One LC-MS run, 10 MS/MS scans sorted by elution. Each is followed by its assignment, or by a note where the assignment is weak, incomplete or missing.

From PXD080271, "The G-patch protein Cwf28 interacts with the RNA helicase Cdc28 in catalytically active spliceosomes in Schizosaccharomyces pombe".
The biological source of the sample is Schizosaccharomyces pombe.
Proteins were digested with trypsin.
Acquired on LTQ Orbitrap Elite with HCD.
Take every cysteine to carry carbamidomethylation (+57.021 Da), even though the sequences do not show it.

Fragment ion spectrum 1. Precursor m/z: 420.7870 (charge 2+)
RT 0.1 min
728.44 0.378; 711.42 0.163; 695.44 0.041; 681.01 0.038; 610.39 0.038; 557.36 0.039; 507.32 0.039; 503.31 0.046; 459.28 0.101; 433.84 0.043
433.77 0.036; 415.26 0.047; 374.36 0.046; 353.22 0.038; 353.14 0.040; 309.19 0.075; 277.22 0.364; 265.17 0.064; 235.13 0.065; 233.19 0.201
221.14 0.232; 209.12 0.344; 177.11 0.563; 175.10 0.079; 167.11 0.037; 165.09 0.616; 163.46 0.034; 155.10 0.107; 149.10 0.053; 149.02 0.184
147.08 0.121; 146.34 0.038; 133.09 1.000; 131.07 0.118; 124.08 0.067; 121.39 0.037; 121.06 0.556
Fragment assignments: -
Candidate sequences: no reliable match
Precursor neutral mass: 839.559 Da

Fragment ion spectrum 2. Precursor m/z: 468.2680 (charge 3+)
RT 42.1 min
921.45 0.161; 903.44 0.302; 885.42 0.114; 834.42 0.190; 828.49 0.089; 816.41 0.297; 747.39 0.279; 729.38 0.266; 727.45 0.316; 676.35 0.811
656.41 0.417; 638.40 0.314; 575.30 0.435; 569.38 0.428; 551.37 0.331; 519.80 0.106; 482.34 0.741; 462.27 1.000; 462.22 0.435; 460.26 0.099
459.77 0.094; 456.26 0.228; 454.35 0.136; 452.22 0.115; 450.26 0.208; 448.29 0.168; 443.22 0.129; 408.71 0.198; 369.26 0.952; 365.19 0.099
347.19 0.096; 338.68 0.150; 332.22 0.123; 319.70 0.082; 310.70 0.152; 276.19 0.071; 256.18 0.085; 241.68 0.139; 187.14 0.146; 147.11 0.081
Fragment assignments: -
Candidate sequences: unidentified
Precursor neutral mass: 1401.782 Da

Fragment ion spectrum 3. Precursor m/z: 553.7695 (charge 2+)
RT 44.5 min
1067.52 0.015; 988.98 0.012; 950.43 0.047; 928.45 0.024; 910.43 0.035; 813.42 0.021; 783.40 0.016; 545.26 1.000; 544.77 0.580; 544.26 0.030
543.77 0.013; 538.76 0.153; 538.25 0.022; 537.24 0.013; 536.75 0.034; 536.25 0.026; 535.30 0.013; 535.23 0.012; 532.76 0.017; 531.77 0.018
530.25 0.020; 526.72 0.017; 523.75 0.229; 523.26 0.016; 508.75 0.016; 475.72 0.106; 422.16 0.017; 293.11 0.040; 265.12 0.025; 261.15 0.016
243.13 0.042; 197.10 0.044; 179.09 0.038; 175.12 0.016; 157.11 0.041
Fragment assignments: -
Candidate sequences: no peptide assigned
Precursor neutral mass: 1105.524 Da

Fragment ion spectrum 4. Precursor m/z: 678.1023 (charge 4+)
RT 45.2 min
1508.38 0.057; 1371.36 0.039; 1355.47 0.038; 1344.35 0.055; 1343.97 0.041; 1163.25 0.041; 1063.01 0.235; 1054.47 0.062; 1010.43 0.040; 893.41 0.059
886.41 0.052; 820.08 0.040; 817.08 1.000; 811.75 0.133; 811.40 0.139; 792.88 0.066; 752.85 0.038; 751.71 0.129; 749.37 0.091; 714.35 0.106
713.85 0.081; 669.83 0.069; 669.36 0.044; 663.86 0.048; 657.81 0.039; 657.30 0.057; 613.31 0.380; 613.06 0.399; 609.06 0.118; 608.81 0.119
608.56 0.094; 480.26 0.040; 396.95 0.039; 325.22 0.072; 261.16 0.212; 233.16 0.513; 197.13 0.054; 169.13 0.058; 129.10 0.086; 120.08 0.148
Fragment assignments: -
Candidate sequences: unknown
Precursor neutral mass: 2708.380 Da

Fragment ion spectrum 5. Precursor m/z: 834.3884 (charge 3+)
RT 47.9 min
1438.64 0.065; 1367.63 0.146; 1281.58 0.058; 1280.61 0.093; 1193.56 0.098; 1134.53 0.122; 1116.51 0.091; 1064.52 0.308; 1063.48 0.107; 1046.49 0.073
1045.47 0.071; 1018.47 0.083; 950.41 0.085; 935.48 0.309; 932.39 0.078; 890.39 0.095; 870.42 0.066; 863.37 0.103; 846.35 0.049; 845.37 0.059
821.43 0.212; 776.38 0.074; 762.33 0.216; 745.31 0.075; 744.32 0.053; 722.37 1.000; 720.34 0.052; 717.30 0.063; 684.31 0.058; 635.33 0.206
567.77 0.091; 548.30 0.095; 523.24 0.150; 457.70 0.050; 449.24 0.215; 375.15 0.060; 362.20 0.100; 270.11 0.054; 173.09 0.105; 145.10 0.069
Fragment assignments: 362.20 (y4); 449.24 (y5 +S); 548.30 (y6 +V); 635.33 (y7 +S); 722.37 (y8 +S); 821.43 (y9 +V); 935.48 (y10 +N); 1064.52 (y11 +E); 1193.56 (y12 +E); 1280.61 (y13 +S); 1367.63 (y14 +S); 684.31 (y14^2); 776.38 (y16^2 +LA); 870.42 (y18^2 +TS); 173.09 (b2 +AT); 375.15 (b4 +DS); 762.33 (b8); 863.37 (b9 +T); 950.41 (b10 +S); 1063.48 (b11 +L); 1134.53 (b12 +A); 270.11 (b3-H2O); 744.32 (b8-H2O); 745.31 (b8-NH3); 845.37 (b9-H2O); 846.35 (b9-NH3); 932.39 (b10-H2O); 1045.47 (b11-H2O); 1116.51 (b12-H2O); 145.10 (a2)
Candidate sequences:
- ATDSSSNVTSLASSEENVSSVSGSAK 99%
Error: +0.8 ppm; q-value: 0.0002; Organism: Schizosaccharomyces pombe; Precursor neutral mass: 2500.143 Da

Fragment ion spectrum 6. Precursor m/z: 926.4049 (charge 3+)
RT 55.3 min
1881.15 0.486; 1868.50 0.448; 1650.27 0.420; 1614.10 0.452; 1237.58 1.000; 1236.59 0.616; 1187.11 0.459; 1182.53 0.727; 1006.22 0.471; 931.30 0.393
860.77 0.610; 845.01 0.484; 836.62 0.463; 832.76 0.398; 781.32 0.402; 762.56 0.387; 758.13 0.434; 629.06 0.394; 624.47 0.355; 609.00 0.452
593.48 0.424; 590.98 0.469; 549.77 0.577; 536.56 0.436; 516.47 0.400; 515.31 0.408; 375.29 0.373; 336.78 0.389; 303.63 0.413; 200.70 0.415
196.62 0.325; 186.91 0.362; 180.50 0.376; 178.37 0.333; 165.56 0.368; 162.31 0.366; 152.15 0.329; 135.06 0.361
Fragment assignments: -
Candidate sequences: no confident match
Precursor neutral mass: 2776.193 Da

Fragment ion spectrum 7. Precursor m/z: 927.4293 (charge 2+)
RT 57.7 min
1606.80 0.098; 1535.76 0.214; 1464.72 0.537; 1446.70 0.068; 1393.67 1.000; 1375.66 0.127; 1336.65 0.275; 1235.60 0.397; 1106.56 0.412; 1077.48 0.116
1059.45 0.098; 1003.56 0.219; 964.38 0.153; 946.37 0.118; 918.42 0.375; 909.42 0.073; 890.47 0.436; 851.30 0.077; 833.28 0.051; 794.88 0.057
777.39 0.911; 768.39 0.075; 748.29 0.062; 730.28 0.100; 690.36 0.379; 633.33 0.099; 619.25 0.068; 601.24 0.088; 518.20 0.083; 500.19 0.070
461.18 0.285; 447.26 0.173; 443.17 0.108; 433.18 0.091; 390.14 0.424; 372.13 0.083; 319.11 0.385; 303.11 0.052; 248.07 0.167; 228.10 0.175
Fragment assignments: -
Candidate sequences: none found
Precursor neutral mass: 1852.844 Da

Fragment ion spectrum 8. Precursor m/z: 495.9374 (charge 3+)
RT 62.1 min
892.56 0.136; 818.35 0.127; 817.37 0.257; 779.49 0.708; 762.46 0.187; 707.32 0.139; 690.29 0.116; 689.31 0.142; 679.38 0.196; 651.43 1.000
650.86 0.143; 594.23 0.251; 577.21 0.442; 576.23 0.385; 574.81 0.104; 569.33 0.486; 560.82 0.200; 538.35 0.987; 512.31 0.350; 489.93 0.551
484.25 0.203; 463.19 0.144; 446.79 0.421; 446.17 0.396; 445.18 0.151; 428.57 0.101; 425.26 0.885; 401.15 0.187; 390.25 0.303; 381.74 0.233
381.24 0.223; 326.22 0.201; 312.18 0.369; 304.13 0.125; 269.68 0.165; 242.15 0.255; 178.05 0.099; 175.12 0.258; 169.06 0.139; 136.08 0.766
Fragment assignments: 175.12 (y1 +R); 312.18 (y2 +H); 425.26 (y3 +I); 538.35 (y4 +L); 269.68 (y4^2); 651.43 (y5 +L); 326.22 (y5^2); 779.49 (y6 +Q); 390.25 (y6^2); 892.56 (y7 +L); 446.79 (y7^2); 512.31 (y8^2 +M); 569.33 (y9^2 +N); 650.86 (y10^2 +Y); 679.38 (y11^2 +G); 463.19 (b4); 594.23 (b5 +M); 707.32 (b6 +L); 762.46 (y6-NH3); 381.74 (y6-NH3^2); 560.82 (y9-NH3^2); 169.06 (b2-NH3); 445.18 (b4-H2O); 446.17 (b4-NH3); 576.23 (b5-H2O); 577.21 (b5-NH3); 689.31 (b6-H2O); 690.29 (b6-NH3); 817.37 (b7-H2O); 818.35 (b7-NH3); 489.93 (p-H2O^3); 242.15 (int LQ); 136.08 (imm. Y)
Candidate sequences:
- QGYNMLQLLIHR 99%
Error: -1.2 ppm; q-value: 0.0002; Organism: Schizosaccharomyces pombe; Precursor neutral mass: 1484.790 Da

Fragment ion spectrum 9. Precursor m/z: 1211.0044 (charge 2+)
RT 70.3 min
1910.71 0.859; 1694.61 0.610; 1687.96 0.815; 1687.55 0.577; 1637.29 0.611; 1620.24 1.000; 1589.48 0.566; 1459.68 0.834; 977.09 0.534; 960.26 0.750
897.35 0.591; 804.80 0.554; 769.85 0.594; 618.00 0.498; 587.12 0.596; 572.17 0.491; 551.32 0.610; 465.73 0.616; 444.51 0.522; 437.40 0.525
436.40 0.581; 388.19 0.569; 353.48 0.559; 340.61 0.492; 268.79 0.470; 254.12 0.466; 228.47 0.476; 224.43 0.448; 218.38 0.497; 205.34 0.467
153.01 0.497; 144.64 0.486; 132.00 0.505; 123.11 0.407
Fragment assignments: -
Candidate sequences: no reliable match
Precursor neutral mass: 2419.994 Da

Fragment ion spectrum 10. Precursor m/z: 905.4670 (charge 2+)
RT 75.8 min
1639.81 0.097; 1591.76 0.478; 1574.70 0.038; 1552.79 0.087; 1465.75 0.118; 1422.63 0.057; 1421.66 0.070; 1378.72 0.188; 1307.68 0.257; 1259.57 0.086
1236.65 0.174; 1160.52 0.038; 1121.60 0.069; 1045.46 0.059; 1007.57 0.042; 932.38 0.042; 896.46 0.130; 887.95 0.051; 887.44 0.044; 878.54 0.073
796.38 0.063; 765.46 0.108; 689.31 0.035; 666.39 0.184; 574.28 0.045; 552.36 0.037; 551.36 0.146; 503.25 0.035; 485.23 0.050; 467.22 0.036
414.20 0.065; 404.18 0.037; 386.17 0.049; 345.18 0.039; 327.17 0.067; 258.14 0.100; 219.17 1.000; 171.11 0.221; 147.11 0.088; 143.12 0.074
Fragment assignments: -
Candidate sequences: no reliable match
Precursor neutral mass: 1808.919 Da